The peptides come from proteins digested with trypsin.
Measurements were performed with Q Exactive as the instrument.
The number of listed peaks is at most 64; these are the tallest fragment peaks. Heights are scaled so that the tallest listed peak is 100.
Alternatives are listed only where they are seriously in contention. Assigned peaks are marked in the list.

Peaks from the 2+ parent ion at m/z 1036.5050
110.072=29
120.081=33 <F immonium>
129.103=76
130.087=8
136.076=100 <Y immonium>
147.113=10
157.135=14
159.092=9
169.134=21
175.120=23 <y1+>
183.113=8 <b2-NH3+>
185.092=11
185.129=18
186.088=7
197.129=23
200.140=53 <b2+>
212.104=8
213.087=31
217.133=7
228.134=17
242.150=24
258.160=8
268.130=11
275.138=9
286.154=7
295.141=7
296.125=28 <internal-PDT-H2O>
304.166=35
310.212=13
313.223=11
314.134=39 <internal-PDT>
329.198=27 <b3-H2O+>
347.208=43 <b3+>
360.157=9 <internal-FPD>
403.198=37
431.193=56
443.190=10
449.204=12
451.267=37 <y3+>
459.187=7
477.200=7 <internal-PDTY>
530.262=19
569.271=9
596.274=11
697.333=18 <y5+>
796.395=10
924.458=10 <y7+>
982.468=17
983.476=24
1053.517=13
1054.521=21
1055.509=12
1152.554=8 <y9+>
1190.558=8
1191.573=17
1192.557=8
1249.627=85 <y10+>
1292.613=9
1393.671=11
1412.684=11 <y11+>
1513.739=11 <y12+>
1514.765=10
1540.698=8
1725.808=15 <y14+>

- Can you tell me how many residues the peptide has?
  Its length is 17 residues.

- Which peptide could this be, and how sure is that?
  * AKFPDTYPDLNLMDLYR, 90%

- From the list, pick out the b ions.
  b2 and b3.

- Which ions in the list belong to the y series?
  y1, y3, y5, y7, y9, y10, y11, y12 and y14.

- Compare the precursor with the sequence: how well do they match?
  The calculated m/z comes out at 1036.5115, for an error of -6.3 ppm.

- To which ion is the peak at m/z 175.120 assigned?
  m/z 175.120 corresponds to y1+, i.e. the last residue (R), charge 1+.